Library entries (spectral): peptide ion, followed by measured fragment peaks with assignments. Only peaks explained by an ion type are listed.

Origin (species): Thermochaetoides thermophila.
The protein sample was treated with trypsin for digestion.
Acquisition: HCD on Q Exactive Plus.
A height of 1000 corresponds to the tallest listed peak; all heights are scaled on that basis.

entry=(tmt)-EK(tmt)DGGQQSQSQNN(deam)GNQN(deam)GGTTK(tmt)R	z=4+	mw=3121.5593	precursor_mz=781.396
m/e, Height, annotation
101.071, 49, imm(Q)
175.119, 193, y1
216.098, 80, int. QS
230.171, 197, intact tag
416.252, 371, b3²⁺
424.761, 1000, y6²⁺
482.276, 84, y7²⁺
537.303, 213, b6²⁺
546.309, 53, y8²⁺
587.334, 104, int. K(tmt)DGG
601.333, 244, b7²⁺
631.837, 665, y10²⁺
635.846, 46, b8-H2O²⁺
644.848, 146, b8²⁺
689.345, 169, y11²⁺
699.871, 62, b9-H2O²⁺
700.368, 86, b9-NH3²⁺
708.881, 216, b9²⁺
746.372, 137, y12²⁺
752.394, 140, b10²⁺
776.896, 251, precursor-H2O⁴⁺
777.146, 480, precursor-NH3⁴⁺
777.393, 580, precursor-NH3⁴⁺ M+1
777.644, 545, precursor-NH3⁴⁺ M+2
810.404, 58, y13²⁺
816.424, 114, b11²⁺
831.499, 152, b3
848.522, 157, y6
853.922, 176, y14²⁺
873.441, 67, b12²⁺
909.429, 86, y15-NH3²⁺
922.449, 111, b13-NH3²⁺
930.959, 237, b13²⁺
950.960, 46, b14-NH3²⁺
959.473, 71, b14²⁺
961.465, 103, y16²⁺
963.540, 71, y7
1129.515, 52, b17-NH3²⁺
1138.028, 200, b17²⁺
1146.542, 76, y20²⁺
//
Estimated confidence: 98%

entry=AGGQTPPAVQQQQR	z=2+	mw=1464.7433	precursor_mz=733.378
m/e, Height, annotation
101.071, 63, a2
169.097, 51, int. PA
175.119, 91, y1
186.087, 99, b3
199.107, 32, int. TP
212.103, 56, int. QT-H2O
230.113, 81, int. QT
243.109, 67, int. GGQ
266.150, 27, int. PPA
269.125, 45, int. GQT-H2O
286.151, 36, y2-NH3
287.135, 34, int. GQT
314.146, 72, b4
365.218, 32, int. PPAV
397.181, 34, b5-H2O
415.191, 52, b5
477.759, 171, y8²⁺
526.286, 461, y9²⁺
559.296, 65, y4
687.355, 153, y5
786.423, 97, y6
840.432, 27, y7-NH3
857.459, 94, y7
937.490, 28, y8-NH3
954.513, 455, y8
1034.540, 101, y9-NH3
1051.565, 1000, y9
1152.612, 131, y10
//
Estimated confidence: 99%